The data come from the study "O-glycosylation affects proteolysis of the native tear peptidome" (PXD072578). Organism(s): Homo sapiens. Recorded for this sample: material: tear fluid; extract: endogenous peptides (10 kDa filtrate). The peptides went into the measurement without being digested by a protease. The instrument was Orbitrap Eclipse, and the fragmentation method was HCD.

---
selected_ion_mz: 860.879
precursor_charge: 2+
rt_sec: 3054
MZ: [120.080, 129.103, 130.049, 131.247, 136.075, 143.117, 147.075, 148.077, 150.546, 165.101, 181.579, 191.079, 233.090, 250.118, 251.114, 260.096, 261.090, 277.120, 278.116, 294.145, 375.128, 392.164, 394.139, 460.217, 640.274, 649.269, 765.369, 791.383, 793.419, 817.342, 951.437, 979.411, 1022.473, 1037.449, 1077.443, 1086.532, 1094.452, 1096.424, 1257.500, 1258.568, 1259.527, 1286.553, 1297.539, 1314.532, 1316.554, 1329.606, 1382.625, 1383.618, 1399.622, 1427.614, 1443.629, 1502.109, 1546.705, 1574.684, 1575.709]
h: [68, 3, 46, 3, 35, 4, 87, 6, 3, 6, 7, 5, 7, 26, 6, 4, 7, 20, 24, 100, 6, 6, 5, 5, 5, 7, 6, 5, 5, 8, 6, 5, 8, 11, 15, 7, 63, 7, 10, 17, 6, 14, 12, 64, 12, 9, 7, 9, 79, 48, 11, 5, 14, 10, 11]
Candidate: NYNAGDRSTDYGIFQ
Posterior probability: 99%
Also possible: none in contention
Modified residues: none | Chemical formula: C74H105N21O27 | Intensity explained: 79% | Bonds covered: 10 of 14 | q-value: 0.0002 | Protein: Lysozyme C (LYZ, P61626) | Protein positions: 62-76 | Stretches of unproven order: N1-Y2, G5-D6, R7-T9
Assignments: 120.080 imm F, 130.049 y1-NH3, 136.075 imm Y, 147.075 y1, 148.077 y1 13C, 250.118 a2, 261.090 b2-NH3, 277.120 y2-NH3, 278.116 b2, 294.145 y2, 375.128 b3-NH3, 392.164 b3, 460.217 int DRST, 649.269 b12-NH3^2+, 979.411 b9, 1077.443 b10-NH3, 1086.532 y9, 1094.452 b10, 1257.500 b11, 1258.568 y11, 1314.532 b12, 1329.606 y12, 1399.622 a13, 1427.614 b13, 1443.629 y13, 1574.684 b14